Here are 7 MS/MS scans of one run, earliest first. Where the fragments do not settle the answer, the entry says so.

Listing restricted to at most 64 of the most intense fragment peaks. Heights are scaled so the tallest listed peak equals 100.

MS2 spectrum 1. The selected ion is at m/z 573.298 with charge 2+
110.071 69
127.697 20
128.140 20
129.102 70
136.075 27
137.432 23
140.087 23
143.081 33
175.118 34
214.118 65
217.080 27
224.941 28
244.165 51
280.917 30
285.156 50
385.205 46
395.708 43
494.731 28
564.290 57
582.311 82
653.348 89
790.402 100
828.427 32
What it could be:
  AAAAAHAAQAHR 0.99
Calculated monoisotopic mass: 1144.5850 Da
Cleavages seen: 7 of 11
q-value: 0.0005
Source protein: Phosphatidylinositol 4-kinase type 2-alpha (PI4K2A, Q9BTU6)
Position in protein: 88-99
Matched peaks:
m/z 110.071: imm H
m/z 143.081: b2+
m/z 175.118: y1+
m/z 214.118: b3+
m/z 285.156: b4+
m/z 395.708: y7++
m/z 564.290: b7+
m/z 582.311: y5+
m/z 653.348: y6+
m/z 790.402: y7+

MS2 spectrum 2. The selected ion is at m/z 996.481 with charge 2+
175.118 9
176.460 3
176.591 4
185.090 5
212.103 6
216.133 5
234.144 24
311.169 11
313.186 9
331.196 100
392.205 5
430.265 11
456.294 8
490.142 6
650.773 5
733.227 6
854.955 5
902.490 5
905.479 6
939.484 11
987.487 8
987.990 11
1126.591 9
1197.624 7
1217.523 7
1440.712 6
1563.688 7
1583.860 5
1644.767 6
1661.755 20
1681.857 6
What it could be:
  N(deam)GSDDQDKKVETLMVPSK 0.85
Calculated monoisotopic mass: 1990.9517 Da
Cleavages seen: 6 of 17
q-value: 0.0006
Source protein: Kinectin (KTN1, Q86UP2)
Position in protein: 172-189
Matched peaks:
m/z 185.090: internal PS
m/z 216.133: y2-H2O+
m/z 234.144: y2+
m/z 313.186: y3-H2O+
m/z 331.196: y3+
m/z 430.265: y4+
m/z 490.142: b5+
m/z 733.227: b7+
m/z 1217.523: b11+
m/z 1661.755: b15+

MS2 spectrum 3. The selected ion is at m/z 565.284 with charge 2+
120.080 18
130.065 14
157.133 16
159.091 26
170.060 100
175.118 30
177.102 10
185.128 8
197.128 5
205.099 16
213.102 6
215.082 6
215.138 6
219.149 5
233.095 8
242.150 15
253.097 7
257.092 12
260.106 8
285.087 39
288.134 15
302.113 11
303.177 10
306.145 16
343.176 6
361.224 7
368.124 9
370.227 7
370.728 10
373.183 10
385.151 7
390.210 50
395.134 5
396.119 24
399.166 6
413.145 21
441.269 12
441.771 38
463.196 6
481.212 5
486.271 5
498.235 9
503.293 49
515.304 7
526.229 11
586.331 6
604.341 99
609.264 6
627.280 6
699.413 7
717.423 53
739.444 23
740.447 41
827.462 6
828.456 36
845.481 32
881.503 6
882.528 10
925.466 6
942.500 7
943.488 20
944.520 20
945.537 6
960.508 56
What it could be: unidentified

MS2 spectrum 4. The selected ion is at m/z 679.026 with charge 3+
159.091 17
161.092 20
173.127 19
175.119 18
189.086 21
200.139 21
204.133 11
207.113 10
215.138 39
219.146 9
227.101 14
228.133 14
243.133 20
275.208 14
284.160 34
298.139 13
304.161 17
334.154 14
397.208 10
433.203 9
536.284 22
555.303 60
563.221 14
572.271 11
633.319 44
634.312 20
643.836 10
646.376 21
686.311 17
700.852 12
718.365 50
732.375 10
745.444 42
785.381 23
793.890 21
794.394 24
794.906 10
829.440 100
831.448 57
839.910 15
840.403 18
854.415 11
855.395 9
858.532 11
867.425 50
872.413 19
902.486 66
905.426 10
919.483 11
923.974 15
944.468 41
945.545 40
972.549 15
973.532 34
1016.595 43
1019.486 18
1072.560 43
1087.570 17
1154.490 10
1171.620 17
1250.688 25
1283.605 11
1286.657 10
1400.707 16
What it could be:
  AKQN(deam)DQVSFASLVEELKK 0.70
  AKQNDQ(deam)VSFASLVEELKK 0.15
  AKQ(deam)NDQVSFASLVEELKK 0.10
Source protein: Kinectin (KTN1, Q86UP2)
Position in protein: 784-801
Matched peaks (top candidate):
m/z 200.139: b2+
m/z 275.208: y2+
m/z 646.376: y5+
m/z 686.311: b6+
m/z 745.444: y6+
m/z 785.381: b7+
m/z 854.415: b8-H2O+
m/z 855.395: b8-NH3+
m/z 858.532: y7+
m/z 872.413: b8+
m/z 945.545: y8+
m/z 973.532: y17-H2O++
m/z 1016.595: y9+
m/z 1019.486: b9+
m/z 1250.688: y11+

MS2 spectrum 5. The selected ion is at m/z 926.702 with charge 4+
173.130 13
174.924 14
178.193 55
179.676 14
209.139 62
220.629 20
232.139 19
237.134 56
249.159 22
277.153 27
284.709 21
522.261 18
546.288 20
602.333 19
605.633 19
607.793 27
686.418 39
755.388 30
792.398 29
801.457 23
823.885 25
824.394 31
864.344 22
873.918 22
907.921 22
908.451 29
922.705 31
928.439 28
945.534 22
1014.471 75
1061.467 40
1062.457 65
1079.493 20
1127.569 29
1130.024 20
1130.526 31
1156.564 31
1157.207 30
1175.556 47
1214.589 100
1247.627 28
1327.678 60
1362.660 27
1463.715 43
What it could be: no peptide assigned

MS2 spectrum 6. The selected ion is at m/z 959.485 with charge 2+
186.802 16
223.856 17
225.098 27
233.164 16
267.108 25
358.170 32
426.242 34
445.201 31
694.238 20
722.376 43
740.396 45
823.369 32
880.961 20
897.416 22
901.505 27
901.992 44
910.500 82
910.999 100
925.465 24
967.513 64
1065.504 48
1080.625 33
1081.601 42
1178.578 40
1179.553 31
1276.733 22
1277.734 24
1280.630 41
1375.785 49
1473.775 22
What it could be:
  SRLS(ph)AIEIDIPVVSHTT 0.50
  S(ph)RLSAIEIDIPVVSHTT 0.35
Source protein: Claudin-12 (CLDN12, P56749)
Position in protein: 228-244
Matched peaks (top candidate):
m/z 225.098: internal SH
m/z 358.170: y3+
m/z 426.242: b4-H3PO4+
m/z 445.201: y4+
m/z 722.376: y7-H2O+
m/z 740.396: y7+
m/z 910.500: precursor-H3PO4++
m/z 910.999: precursor-H3PO4++ isotope
m/z 967.513: b9-H3PO4+
m/z 1065.504: b9+
m/z 1080.625: b10-H3PO4+
m/z 1081.601: y10+
m/z 1178.578: b10+
m/z 1276.733: b12-H3PO4+
m/z 1277.734: b12-H3PO4+ isotope
m/z 1375.785: b13-H3PO4+
m/z 1473.775: b13+

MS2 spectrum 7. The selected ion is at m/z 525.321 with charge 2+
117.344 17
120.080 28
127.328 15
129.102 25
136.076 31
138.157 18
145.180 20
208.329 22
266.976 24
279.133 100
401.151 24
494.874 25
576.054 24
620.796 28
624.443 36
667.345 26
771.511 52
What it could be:
  KLGLLVFPY 0.70
Matched peaks:
m/z 120.080: imm F
m/z 136.076: imm Y
m/z 279.133: y2+
m/z 624.443: b6+
m/z 771.511: b7+

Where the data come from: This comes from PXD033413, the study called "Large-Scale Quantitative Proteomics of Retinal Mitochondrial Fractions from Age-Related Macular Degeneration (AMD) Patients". Sample origin: Homo sapiens. Conditions of this sample: material: retinal pigment epithelium, organelle-enriched fraction; clinical group: early AMD (Minnesota Grading System stage 2). Enzyme used for proteolysis: trypsin. MS instrument: Orbitrap Fusion Lumos.